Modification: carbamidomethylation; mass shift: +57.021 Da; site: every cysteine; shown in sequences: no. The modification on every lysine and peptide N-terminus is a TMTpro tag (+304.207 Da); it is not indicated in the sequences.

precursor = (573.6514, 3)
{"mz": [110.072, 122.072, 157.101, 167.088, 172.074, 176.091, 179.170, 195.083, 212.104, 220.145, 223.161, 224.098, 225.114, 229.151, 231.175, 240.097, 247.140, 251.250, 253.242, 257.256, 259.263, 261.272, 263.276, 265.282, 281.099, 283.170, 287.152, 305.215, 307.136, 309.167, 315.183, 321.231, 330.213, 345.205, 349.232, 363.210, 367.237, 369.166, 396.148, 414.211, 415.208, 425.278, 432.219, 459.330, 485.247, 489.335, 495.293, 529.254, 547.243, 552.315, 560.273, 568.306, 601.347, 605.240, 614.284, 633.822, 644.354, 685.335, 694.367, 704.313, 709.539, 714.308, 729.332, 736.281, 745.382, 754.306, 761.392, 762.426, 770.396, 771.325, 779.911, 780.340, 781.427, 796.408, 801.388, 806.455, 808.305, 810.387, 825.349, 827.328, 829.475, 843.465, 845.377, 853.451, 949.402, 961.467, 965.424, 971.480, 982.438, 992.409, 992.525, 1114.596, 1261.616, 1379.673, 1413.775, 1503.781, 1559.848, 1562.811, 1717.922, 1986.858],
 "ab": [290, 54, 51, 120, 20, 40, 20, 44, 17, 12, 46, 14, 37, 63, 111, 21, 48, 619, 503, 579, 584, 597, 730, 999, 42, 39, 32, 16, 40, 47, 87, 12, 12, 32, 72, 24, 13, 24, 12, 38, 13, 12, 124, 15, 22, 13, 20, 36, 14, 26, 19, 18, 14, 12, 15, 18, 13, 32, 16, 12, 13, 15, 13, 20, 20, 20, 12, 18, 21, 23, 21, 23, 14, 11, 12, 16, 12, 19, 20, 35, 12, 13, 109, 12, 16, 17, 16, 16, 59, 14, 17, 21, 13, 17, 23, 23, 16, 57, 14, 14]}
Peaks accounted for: {"432.219": "y3 +QER", "547.243": "y4 +D", "845.377": "y8", "982.438": "y9 +H", "414.211": "y3-H2O", "714.308": "y6-NH3", "771.325": "y7-NH3", "965.424": "y9-NH3", "110.072": "imm. H", "305.215": "tag ion"}
Best candidate: KHGGPSDQER
Estimated confidence: good
Runners-up: none found
Modified residues: only the fixed ones
Chemical formula: C60[13C]14H121N19[15N]4O23
Calculated monoisotopic mass: 1717.9357 Da
Error: -1.9 ppm
Bonds covered: 4 of 9
Species: Cricetulus griseus
Neutral mass: 1717.932 Da

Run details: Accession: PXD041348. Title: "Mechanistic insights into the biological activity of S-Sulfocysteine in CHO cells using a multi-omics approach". The sample under study is from Cricetulus griseus. Conditions of this sample: run type: fraction series; strain: CHO-K1 GS; material: cells; extract: tryptic peptides, high pH reversed-phase fraction; fraction: fraction 2. Cleaved with trypsin. Data acquired on timsTOF Pro.